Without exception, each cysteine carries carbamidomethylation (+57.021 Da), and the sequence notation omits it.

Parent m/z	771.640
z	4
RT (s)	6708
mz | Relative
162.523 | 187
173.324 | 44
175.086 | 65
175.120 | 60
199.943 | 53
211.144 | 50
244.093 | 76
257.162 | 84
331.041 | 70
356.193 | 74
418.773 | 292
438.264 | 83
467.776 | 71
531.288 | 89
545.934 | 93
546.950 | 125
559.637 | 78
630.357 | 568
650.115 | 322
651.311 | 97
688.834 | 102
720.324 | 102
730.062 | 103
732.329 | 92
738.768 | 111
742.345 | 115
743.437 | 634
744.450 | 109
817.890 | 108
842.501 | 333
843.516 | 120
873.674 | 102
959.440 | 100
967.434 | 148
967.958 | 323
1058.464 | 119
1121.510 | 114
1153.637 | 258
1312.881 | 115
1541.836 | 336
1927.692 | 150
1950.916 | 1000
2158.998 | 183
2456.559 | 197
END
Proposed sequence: QRHPEKDMEQLIEMANYQVLVQQQK, 90%
Modified residues: none
Elemental formula: C132H215N39O42S2
Calculated monoisotopic mass: 3082.5328 Da
Matched intensity: 41%
Order not shown by the fragments: Q1-E13, M14-N16, Y17-Q18, Q22-K25
Annotated peaks: 1950.916: b16 | 743.437: y6 | 630.357: y5 | 842.501: y7 | 967.434: b16-NH3^2 | 1121.510: b18^2 | 817.890: b13^2 | 531.288: y4 | 257.162: y2-H2O | 356.193: int. VQQ

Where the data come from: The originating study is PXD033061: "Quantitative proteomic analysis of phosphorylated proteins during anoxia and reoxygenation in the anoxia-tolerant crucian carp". Species: Carassius carassius. Brain tissue lysed, acetone-precipitated, reduced, alkylated and trypsin-digested; phosphopeptides enriched on TiO2; nano-LC C18 50 cm, 180 min gradient; Q Exactive data-dependent top-10 HCD, label-free quantitation. Proteolysis: trypsin. The experiment used Q Exactive as its mass spectrometer.